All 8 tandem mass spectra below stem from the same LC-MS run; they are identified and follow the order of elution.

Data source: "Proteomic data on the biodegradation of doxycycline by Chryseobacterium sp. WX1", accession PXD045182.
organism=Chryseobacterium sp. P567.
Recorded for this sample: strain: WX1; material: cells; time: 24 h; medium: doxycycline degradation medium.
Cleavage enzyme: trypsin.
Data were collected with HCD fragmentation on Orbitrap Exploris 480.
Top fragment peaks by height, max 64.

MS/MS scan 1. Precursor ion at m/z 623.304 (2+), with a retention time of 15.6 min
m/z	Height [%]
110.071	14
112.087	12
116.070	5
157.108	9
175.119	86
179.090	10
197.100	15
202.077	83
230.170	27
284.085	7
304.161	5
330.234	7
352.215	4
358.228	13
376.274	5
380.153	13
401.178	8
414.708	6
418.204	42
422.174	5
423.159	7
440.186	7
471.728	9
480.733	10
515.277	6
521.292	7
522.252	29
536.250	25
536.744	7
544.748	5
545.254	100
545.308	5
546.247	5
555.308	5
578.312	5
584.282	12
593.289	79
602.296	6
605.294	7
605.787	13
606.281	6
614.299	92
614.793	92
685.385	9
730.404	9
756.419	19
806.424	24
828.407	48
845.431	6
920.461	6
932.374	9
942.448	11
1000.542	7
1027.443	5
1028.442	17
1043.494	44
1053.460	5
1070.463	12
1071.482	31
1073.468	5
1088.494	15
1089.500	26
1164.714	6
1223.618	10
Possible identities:
#1 [+229.1629]-QYGIDNER and a sodium ion in place of a proton (+21.982 Da), position not fixed by the fragments (probable, 90%)
Observed mass: 1244.593 Da
Assigned peaks:
112.087 Imm-R-NH3
157.108 y1-H2O
175.119 y1
230.170 cleaved tag
304.161 y2
330.234 a1
358.228 b1
401.178 y3-NH3
418.204 y3
521.292 b2
578.312 b3
614.299 prec-H2O++
614.793 prec-NH3++
828.407 b5
942.448 b6
1043.494 a7
1071.482 b7

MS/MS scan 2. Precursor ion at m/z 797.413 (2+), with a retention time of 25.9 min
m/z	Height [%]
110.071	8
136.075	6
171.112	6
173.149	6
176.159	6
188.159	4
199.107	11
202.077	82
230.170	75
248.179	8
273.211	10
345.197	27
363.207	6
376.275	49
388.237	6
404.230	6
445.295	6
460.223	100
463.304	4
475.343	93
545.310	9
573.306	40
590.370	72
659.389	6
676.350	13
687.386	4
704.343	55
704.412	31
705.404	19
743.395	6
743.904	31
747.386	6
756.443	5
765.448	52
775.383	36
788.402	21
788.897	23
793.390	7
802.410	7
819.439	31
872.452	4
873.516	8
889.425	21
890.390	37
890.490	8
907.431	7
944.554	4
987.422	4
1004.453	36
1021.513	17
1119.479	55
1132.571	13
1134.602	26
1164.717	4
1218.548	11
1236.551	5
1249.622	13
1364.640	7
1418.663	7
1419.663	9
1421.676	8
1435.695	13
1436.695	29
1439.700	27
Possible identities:
#1 [+229.1629]-DDLMANN[+0.9840]DVK[+229.1629] (confident, 99%)
Chemical formula: C61[13C]8H114N14[15N]2O24S | Observed mass: 1592.811 Da
Assigned peaks:
230.170 cleaved tag
345.197 b1
376.275 y1
460.223 b2
475.343 y2
545.310 a3
573.306 b3
590.370 y3
676.350 a4
687.386 y4-H2O
704.343 b4
747.386 a5
775.383 b5
788.402 prec-H2O++
788.897 prec-NH3++
802.410 y5-NH3
819.439 y5
889.425 b6
987.422 b7-NH3
1004.453 b7
1021.513 y7
1119.479 b8
1134.602 y8
1218.548 b9
1249.622 y9

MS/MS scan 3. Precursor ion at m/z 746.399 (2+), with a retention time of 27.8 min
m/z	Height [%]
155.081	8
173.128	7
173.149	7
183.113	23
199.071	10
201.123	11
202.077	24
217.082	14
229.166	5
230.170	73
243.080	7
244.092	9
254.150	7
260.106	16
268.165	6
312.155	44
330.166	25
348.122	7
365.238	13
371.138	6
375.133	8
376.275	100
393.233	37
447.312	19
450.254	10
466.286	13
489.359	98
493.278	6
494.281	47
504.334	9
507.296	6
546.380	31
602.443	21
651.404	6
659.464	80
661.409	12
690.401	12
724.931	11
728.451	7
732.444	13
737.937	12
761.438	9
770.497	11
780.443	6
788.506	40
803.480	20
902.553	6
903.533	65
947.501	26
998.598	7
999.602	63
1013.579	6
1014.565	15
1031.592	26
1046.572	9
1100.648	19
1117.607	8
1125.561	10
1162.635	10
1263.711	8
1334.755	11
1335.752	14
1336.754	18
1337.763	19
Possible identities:
#1 LSEMQDEGILK[+229.1629] (confident, 99%)
Chemical formula: C61[13C]4H111N14[15N]O22S | Observed mass: 1490.783 Da
Assigned peaks:
173.128 a2
183.113 b2-H2O
199.071 SE-H2O internal
201.123 b2
217.082 SE internal
230.170 cleaved tag
244.092 QD internal
260.106 MQ internal
312.155 b3-H2O
330.166 b3
348.122 SEM internal
375.133 MQD internal
376.275 y1
489.359 y2
507.296 y7-H2O++
602.443 y3
659.464 y4
770.497 y5-H2O
788.506 y5
903.533 y6
1013.579 y7-H2O
1014.565 y7-NH3
1031.592 y7
1162.635 y8

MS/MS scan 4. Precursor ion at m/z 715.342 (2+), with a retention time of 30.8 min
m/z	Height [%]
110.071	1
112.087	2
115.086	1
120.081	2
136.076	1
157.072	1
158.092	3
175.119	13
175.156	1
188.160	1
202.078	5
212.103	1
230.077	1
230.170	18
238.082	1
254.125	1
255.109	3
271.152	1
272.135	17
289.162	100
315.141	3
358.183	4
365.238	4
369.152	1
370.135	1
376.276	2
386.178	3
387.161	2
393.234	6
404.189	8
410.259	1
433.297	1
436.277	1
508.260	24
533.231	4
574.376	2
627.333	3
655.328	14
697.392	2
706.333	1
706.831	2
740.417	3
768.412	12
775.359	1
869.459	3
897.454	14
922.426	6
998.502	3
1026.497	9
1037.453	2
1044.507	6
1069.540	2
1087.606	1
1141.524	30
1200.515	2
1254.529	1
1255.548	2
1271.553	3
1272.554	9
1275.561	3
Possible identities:
#1 [+229.1629]-YDFLEEN[+0.9840]NR (confident, 99%)
Chemical formula: C60[13C]4H93N14[15N]O22 | Observed mass: 1428.669 Da
Assigned peaks:
112.087 Imm-R-NH3
120.081 Imm-F
136.076 Imm-Y
158.092 y1-NH3
175.119 y1
230.077 N[+0.9840]N internal
230.170 cleaved tag
271.152 y2-H2O
272.135 y2-NH3
289.162 y2
365.238 a1
386.178 y3-H2O
387.161 y3-NH3
393.234 b1
404.189 y3
508.260 b2
533.231 y4
627.333 a3
655.328 b3
706.333 prec-H2O++
706.831 prec-NH3++
740.417 a4
768.412 b4
775.359 y6
869.459 a5
897.454 b5
922.426 y7
998.502 a6
1026.497 b6
1037.453 y8
1141.524 b7

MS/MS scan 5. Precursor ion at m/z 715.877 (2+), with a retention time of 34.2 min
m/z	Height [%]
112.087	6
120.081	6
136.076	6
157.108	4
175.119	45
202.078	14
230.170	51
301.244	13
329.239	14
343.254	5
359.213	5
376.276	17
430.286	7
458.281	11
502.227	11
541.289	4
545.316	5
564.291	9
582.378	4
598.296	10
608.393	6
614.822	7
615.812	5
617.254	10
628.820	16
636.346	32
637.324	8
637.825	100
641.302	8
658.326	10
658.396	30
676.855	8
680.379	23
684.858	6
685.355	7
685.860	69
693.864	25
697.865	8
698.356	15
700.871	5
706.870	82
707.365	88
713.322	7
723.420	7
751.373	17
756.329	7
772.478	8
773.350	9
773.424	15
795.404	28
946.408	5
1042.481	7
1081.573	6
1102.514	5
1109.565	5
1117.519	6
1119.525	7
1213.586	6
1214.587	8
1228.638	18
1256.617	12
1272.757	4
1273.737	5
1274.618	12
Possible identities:
#1 [+229.1629]-VTLDDNSLFR + a sodium ion in place of a proton (+21.982 Da) (site open) (probable, 90%)
Observed mass: 1429.739 Da
Assigned peaks:
112.087 Imm-R-NH3
120.081 Imm-F
157.108 y1-H2O
175.119 y1
230.170 cleaved tag
301.244 a1
329.239 b1
430.286 b2
636.346 y5
680.379 b4
706.870 prec-H2O++
707.365 prec-NH3++
751.373 y6
795.404 b5
1081.573 a8
1102.514 y9
1109.565 b8

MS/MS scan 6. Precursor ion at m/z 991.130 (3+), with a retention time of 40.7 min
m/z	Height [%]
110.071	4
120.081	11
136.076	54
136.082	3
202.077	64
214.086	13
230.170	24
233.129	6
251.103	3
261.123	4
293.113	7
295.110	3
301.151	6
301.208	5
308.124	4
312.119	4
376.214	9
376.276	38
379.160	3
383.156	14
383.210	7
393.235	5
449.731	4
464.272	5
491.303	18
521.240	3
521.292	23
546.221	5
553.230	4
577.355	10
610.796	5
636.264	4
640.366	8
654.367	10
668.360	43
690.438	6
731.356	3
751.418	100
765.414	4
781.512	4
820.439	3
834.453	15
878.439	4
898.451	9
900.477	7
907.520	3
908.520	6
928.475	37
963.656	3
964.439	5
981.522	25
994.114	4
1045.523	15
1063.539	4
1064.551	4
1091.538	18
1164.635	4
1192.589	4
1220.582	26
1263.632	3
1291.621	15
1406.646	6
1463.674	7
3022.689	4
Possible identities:
#1 [+229.1629]-YQFPYYEAN[+0.9840]GYSNVFM[+15.9949]PYDK[+229.1629] (probable, 90%)
Chemical formula: C135[13C]8H193N25[15N]2O40S | Observed mass: 2970.368 Da
Assigned peaks:
120.081 Imm-F
136.076 Imm-Y
230.170 cleaved tag
233.129 PY-CO internal
251.103 YS internal
261.123 PY internal
293.113 YE internal
295.110 FM[+15.9949] internal
301.151 SNV internal
308.124 GYS internal
376.214 y4++
376.276 y1
393.235 b1
449.731 y5++
491.303 y2
521.292 b2
553.230 PYYE internal
640.366 a3
654.367 y3
668.360 b3
751.418 y4
765.414 b4
834.453 y5-CH4SO
898.451 y5
900.477 a5
928.475 b5
981.522 y6-CH4SO
1045.523 y6
1063.539 a6
1064.551 a6 M+1
1091.538 b6
1192.589 a7
1220.582 b7
1263.632 a8
1291.621 b8
1406.646 b9
1463.674 b10

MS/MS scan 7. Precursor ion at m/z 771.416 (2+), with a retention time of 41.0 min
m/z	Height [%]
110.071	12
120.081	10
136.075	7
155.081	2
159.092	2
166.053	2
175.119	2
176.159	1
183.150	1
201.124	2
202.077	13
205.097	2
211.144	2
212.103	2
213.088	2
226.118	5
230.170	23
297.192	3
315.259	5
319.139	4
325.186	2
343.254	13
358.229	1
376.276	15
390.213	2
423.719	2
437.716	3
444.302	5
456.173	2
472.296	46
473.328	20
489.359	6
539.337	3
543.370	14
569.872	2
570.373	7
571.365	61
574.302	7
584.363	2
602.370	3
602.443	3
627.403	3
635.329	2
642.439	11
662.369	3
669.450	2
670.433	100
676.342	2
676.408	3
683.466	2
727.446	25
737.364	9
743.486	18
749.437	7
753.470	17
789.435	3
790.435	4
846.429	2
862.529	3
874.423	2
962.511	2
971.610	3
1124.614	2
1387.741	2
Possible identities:
#1 FGNVDFLFEPK[+229.1629] (probable, 90%)
Chemical formula: C72[13C]4H109N14[15N]O19 | Observed mass: 1540.817 Da
Assigned peaks:
120.081 Imm-F
205.097 b2
230.170 cleaved tag
319.139 b3
376.276 y1
473.328 y2
584.363 y3-H2O
602.370 y3
749.437 y4
862.529 y5
1124.614 y7

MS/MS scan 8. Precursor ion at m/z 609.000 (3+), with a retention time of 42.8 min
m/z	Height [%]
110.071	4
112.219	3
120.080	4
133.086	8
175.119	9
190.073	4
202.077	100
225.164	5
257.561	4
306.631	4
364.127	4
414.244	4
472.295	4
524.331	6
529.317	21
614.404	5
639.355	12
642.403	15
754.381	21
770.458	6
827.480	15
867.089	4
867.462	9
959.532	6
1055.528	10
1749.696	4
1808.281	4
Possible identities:
#1 [+229.1629]-ELGLQGMIDDLVHR (confident, 99%)
Chemical formula: C76[13C]4H134N21[15N]O24S | Observed mass: 1823.978 Da
Assigned peaks:
110.071 Imm-H
175.119 y1
472.295 b2
524.331 y4
529.317 b3
614.404 a4
639.355 y5
642.403 b4
754.381 y6
770.458 b5
827.480 b6
867.462 y7
1055.528 y9